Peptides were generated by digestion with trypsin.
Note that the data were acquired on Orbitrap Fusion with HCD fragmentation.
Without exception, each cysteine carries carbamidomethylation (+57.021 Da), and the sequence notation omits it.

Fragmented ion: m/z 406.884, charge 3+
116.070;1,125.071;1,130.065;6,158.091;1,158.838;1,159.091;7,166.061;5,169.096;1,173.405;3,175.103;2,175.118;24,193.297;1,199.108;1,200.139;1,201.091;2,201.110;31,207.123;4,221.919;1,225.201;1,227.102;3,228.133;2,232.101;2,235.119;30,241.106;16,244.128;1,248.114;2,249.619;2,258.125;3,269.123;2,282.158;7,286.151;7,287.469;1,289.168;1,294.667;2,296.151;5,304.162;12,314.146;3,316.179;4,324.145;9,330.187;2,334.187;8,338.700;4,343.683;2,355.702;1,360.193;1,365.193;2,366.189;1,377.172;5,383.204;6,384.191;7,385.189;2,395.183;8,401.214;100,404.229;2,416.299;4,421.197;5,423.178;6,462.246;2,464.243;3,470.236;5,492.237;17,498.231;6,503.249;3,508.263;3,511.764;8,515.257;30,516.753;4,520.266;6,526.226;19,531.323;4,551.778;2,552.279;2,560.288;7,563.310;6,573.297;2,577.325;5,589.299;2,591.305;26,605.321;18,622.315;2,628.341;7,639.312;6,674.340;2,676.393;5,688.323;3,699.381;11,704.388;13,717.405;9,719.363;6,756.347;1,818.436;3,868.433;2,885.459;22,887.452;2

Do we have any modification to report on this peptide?
No, none to report.

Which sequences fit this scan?
VPHWALNPER, probability 99%

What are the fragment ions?
158.091,y1-NH3
159.091,Imm-W
175.118,y1
199.108,internal-PE-CO
200.139,internal-LN-CO
201.110,y3²⁺
207.123,internal-PH-CO
227.102,internal-PE
228.133,internal-LN
235.119,internal-PH
249.619,y4-NH3²⁺
258.125,internal-WA
286.151,y2-H2O
296.151,internal-HW-CO
304.162,y2
316.179,b3-H2O
324.145,internal-HW
334.187,b3
383.204,y3-H2O
384.191,y3-NH3
395.183,internal-HWA
401.214,y3
421.197,internal-PHW
492.237,internal-PHWA
498.231,y4-NH3
503.249,y8-NH3²⁺
511.764,y8²⁺
515.257,y4
520.266,b4
551.778,y9-NH3²⁺
552.279,y9-NH3²⁺ isotope
560.288,y9²⁺
563.310,a5
573.297,b5-H2O
591.305,b5
605.321,internal-PHWAL
628.341,y5
676.393,a6
699.381,y6
704.388,b6
719.363,internal-PHWALN
818.436,b7
868.433,y7-NH3
885.459,y7

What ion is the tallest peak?
What appears at m/z 401.214 is y3, namely the last 3 residues (PER), charge 1+.

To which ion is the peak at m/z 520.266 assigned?
Assignment for m/z 520.266: b4, i.e. the first 4 residues (VPHW), charge 1+.

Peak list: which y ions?
y1, y2, y3, y4, y5, y6, y7, y8 and y9.